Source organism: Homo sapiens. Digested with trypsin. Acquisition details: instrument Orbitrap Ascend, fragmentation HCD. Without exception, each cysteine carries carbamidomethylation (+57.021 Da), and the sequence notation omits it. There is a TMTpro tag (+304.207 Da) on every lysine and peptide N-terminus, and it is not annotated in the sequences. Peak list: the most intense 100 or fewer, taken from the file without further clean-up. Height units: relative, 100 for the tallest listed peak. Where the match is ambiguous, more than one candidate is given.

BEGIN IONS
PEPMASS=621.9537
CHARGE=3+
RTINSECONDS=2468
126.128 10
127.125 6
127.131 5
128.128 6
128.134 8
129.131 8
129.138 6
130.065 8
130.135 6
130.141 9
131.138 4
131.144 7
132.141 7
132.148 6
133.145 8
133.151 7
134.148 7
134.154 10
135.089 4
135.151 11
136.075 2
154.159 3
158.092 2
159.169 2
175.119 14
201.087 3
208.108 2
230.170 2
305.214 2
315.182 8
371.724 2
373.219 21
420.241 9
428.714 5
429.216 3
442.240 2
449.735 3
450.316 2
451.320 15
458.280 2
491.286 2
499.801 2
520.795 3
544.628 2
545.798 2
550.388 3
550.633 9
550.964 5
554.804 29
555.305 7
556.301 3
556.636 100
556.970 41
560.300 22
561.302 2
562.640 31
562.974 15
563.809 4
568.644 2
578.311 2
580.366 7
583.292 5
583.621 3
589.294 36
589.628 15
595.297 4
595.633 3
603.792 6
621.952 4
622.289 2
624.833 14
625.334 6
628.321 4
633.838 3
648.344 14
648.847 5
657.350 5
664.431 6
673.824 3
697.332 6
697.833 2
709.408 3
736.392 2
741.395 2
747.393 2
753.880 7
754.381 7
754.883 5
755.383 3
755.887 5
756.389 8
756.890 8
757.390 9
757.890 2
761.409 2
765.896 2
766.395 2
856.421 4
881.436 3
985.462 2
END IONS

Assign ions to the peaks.
y(1) = 175.119, y(3) = 373.219, y(9)++ = 603.792, b(1) = 420.241, y(1)-NH3 = 158.092, y(4)-H3PO4 = 442.240, y(5)-H3PO4 = 628.321, y(7)-H3PO4++ = 449.735, y(9)-H3PO4++ = 554.804, y(11)-H3PO4++ = 673.824, b(3)-H3PO4 = 560.300, b(4)-H3PO4 = 657.350, b(7)-H3PO4++ = 520.795, b(9)-H3PO4++ = 697.332, prec-H3PO4+++ = 589.294, prec+++ = 621.952, tag ion = 305.214, reporter = 126.128, reporter = 127.125, reporter = 127.131, reporter = 128.128, reporter = 128.134, reporter = 129.131, reporter = 129.138, reporter = 130.135, reporter = 130.141, reporter = 131.138, reporter = 131.144, reporter = 132.141, reporter = 132.148, reporter = 133.145, reporter = 133.151, reporter = 134.148, reporter = 134.154, reporter = 135.151, y(9)-H3PO4++ M+1 = 555.305, b(3)-H3PO4 M+1 = 561.302, prec-H3PO4+++ M+1 = 589.628, prec+++ M+1 = 622.289, b(9)-H3PO4++ M+1 = 697.833

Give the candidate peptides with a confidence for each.
DAS(+79.97)PINRWS(+79.97)PTR
Estimated confidence: very strong

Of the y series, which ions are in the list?
y1, y3 and y9.

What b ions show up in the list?
b1.

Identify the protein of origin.
Serine/threonine-protein kinase PRP4 homolog (PRP4K, Q13523), residues 429 to 440.